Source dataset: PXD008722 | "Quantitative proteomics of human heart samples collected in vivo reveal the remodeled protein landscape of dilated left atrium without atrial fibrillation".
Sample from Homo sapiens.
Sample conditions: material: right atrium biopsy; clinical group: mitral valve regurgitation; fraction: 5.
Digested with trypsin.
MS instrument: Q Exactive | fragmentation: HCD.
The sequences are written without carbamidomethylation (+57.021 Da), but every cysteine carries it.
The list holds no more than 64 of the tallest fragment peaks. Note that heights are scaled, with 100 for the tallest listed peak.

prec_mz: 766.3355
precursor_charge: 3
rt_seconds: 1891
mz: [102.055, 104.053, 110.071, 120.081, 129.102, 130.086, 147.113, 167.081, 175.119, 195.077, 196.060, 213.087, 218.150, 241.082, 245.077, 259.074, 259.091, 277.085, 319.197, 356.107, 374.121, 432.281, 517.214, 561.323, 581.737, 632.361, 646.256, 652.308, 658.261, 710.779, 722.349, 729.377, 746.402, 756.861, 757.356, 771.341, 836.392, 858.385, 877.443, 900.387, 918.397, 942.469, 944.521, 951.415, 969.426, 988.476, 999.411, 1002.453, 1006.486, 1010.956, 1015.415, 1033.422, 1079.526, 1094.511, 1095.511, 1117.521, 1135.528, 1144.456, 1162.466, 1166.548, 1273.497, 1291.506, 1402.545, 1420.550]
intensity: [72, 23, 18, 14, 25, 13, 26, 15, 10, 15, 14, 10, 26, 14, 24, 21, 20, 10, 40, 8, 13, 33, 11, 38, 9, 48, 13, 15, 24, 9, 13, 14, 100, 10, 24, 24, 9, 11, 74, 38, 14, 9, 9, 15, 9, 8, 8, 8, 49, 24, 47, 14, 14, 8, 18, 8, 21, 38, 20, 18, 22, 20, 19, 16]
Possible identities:
1) EM(+15.99)NERLEDEEEMNAELTAK	99%
PTMs: oxidation on M2
Formula: C91H149N25O40S2
Mass error: +0.5 ppm
Backbone bonds with an ion: 13 of 18
Fragment ions: 102.055 -> a1 | 104.053 -> immonium M | 129.102 -> y1-18 | 130.086 -> y1-17 | 147.113 -> y1 | 213.087 -> b2-64 | 218.150 -> y2 | 241.082 -> internal EE-18 | 245.077 -> internal ED | 259.074 -> b2-18 | 259.091 -> internal EE | 277.085 -> b2 | 319.197 -> y3 | 356.107 -> internal EDE-18 | 374.121 -> internal EDE | 432.281 -> y4 | 517.214 -> b8^2 | 561.323 -> y5 | 581.737 -> b9^2 | 632.361 -> y6 | 646.256 -> b10^2 | 658.261 -> b5-18 | 710.779 -> b11^2 | 729.377 -> y7-17 | 746.402 -> y7 | 771.341 -> b6-18 | 877.443 -> y8 | 900.387 -> b7-18 | 918.397 -> b7 | 969.426 -> b8-64 | 988.476 -> y9-18 | 1002.453 -> y17-17^2 | 1006.486 -> y9 | 1010.956 -> y17^2 | 1015.415 -> b8-18 | 1033.422 -> b8 | 1117.521 -> y10-18 | 1135.528 -> y10 | 1144.456 -> b9-18 | 1162.466 -> b9 | 1273.497 -> b10-18 | 1291.506 -> b10 | 1402.545 -> b11-18 | 1420.550 -> b11